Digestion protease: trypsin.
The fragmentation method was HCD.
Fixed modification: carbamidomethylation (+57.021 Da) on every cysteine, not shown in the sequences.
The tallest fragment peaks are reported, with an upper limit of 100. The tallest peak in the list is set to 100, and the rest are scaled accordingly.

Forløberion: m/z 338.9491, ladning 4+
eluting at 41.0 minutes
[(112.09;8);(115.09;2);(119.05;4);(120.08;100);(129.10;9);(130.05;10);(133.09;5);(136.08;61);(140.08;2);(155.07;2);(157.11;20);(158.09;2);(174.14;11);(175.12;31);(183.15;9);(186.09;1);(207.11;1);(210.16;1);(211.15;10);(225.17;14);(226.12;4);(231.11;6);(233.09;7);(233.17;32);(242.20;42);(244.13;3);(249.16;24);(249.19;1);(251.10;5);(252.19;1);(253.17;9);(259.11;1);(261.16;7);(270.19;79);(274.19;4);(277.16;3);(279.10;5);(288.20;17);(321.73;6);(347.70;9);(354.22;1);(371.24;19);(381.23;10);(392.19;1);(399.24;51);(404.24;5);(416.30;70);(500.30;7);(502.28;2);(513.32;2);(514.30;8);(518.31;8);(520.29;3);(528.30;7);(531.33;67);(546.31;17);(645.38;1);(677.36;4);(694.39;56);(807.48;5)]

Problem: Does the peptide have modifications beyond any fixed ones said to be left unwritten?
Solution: No, none.

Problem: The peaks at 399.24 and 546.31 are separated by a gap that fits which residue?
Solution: gap=147.07; residue=phenylalanine (F); residue mass=147.07

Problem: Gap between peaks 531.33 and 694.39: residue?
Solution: The interval measures 163.06 and matches tyrosine (Y), residue mass 163.06.

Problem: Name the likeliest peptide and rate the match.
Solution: RLEFLYDKLR, probability 99%

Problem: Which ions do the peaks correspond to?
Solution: 120.08: F immonium, 270.19: b2, 416.30: y3, 531.33: y4, 136.08: Y immonium, 694.39: y5, 399.24: b3, 242.20: a2, 233.17: int(FL-CO), 175.12: y1, 249.16: int(LY-CO), 157.11: y1-H2O, 371.24: a3, 546.31: b4, 288.20: y2, 381.23: b3-H2O, 347.70: y5++, 253.17: b2-NH3, 518.31: a4, 112.09: R-NH3 immonium, 514.30: y4-NH3, 261.16: int(FL), 528.30: b4-H2O, 807.48: y6, 279.10: int(YD), 404.24: y6++, 251.10: int(YD-CO), 677.36: y5-NH3, 277.16: int(LY), 244.13: int(DK), 158.09: y1-NH3, 392.19: int(LYD), 252.19: b2-H2O

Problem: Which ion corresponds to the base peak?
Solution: The signal at m/z 120.08 is annotated F immonium: the immonium ion of phenylalanine.

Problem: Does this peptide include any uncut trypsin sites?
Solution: 2, C-terminal to R1 and K8.

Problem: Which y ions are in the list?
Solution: y1, y2, y3, y4, y5 and y6.

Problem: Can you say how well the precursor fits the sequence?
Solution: Against the calculated m/z of 338.9476, the error is +4.5 ppm.